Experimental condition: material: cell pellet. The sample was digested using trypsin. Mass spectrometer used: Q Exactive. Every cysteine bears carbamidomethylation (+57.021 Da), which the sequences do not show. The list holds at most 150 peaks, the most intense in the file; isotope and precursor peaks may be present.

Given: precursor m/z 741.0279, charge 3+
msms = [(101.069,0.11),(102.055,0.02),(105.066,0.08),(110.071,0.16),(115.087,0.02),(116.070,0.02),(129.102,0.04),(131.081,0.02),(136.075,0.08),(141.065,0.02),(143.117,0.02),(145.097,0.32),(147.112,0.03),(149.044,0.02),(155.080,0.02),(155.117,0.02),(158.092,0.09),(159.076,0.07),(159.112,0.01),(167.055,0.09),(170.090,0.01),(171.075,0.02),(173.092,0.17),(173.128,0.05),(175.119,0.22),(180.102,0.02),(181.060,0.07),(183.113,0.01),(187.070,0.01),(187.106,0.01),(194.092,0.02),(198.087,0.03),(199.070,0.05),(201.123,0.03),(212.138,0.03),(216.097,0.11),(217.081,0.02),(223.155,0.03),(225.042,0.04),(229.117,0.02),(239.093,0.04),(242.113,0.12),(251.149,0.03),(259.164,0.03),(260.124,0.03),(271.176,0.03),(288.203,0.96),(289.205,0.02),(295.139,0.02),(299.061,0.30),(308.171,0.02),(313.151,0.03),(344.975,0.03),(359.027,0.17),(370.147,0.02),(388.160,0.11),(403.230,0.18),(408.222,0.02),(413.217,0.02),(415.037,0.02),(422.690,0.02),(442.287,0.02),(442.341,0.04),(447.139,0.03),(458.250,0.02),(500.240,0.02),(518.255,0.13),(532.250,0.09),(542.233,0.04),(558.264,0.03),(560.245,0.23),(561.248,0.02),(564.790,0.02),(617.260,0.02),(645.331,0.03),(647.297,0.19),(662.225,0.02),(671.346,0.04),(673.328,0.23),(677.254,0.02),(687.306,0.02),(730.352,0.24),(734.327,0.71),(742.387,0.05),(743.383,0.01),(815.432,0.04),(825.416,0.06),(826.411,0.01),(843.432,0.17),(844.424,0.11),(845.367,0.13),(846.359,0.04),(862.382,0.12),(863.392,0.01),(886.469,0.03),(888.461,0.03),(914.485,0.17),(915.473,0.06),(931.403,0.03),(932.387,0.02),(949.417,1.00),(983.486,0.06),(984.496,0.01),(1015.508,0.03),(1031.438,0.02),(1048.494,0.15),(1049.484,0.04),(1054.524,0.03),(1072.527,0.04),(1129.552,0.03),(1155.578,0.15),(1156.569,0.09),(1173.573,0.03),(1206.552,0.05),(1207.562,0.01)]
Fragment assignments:
* 949.417 = y8+
* 288.203 = y2+
* 734.327 = y6+
* 145.097 = a2+
* 730.352 = b7+
* 560.245 = b5+
* 673.328 = b6+
* 175.119 = y1+
* 647.297 = y5+
* 403.230 = y3+
* 843.432 = b8+
* 173.092 = b2+
* 110.071 = imm. H
* 1155.578 = b12-H2O+
* 1048.494 = y9+
* 518.255 = y4+
* 845.367 = y7-NH3+
* 862.382 = y7+
* 242.113 = b3-H2O+
* 388.160 = internal SYH
* 216.097 = internal SQ
* 101.069 = imm. Q
* 158.092 = y1-NH3+
* 532.250 = a5+
* 136.075 = imm. Y
* 159.076 = internal AS
* 825.416 = b8-H2O+
* 199.070 = internal SE-H2O
* 1206.552 = y11+
* 173.128 = internal TV-CO
* 671.346 = b14-H2O++
* 542.233 = b5-H2O+
* 1072.527 = b11+
* 251.149 = internal HI
* 645.331 = a6+
* 271.176 = y2-NH3+
* 931.403 = y8-H2O+
* 201.123 = internal TV
* 198.087 = internal SQ-H2O
* 1015.508 = b10+
* 1173.573 = b12+
* 1054.524 = b11-H2O+
* 260.124 = b3+
* 223.155 = internal HI-CO
* 932.387 = y8-NH3+
* 561.248 = b5+ iso1
* 370.147 = internal SYH-H2O
* 102.055 = imm. E
* 229.117 = internal DL
* 141.065 = internal AS-H2O
* 155.080 = b2-H2O+
* 422.690 = y7-H2O++
* 308.171 = internal HIG
* 289.205 = y2+ iso1
* 500.240 = y4-H2O+
* 217.081 = internal SE
* 131.081 = internal AS-CO
* 413.217 = b8-H2O++
* 183.113 = internal TV-H2O
* 159.112 = internal VS-CO
* 187.106 = internal VS
* 863.392 = y7+ iso1
* 1207.562 = y11+ iso1
Putative IDs:
* TASYHIGIATGTVSQSEDDLR (confidence 99%)
PTMs: none | Monoisotopic mass: 2220.0659 Da | Error: -1.8 ppm | Matched intensity: 76% | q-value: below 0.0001 | From protein: DUF3798 domain-containing protein (HMPREF9195_00036, A0AA87NW78)